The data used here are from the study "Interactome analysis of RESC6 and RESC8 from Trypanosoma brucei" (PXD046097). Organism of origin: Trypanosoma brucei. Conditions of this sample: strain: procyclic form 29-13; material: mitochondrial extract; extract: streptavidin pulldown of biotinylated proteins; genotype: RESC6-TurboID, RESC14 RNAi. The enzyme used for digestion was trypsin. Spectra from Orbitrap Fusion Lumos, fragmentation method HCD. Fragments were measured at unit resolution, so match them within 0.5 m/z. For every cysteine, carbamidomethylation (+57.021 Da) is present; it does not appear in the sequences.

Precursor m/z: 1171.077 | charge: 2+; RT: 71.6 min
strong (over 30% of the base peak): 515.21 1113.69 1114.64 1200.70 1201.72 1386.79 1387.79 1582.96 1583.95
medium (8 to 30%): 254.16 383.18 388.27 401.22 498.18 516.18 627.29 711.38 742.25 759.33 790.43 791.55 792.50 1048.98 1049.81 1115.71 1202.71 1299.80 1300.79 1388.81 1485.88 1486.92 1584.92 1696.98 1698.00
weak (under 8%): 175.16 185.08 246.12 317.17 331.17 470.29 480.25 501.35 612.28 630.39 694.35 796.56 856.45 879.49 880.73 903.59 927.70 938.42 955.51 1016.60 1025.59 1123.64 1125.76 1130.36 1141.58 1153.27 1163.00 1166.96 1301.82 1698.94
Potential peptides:
- DEPSSENPVSVSPLLCELAAAR	99%
Modifications: only the fixed ones
Chemical formula: C98H161N27O37S
Matched intensity: 74%
Bonds covered: 17 of 21
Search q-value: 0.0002
From protein: ATP-dependent 6-phosphofructokinase (pfk, O15648)
Protein positions: 67-88
Order not fixed by the main ion series: D1-E2, P3-E6
Annotated peaks: 1200.70 = y11; 1582.96 = y15; 1201.72 = y11 isotope; 1583.95 = y15 isotope; 1386.79 = y13; 1113.69 = y10; 1387.79 = y13 isotope; 1114.64 = y10 isotope; 1299.80 = y12; 1696.98 = y16; 1698.00 = y16 isotope; 1300.79 = y12 isotope; 498.18 = b5-H2O; 790.43 = y7; 401.22 = a4; 1048.98 = y20++; 742.25 = b7-NH3; 627.29 = b6-H2O; 1485.88 = y14; 759.33 = b7; 1486.92 = y14 isotope; 388.27 = y4; 791.55 = y7 isotope; 903.59 = y8; 1025.59 = b10-NH3; 501.35 = y5; 175.16 = y1; 317.17 = y3; 856.45 = b8; 1016.60 = y9; 1123.64 = b11-H2O; 955.51 = b9; 246.12 = y2; 630.39 = y6; 1141.58 = b11; 938.42 = b9-NH3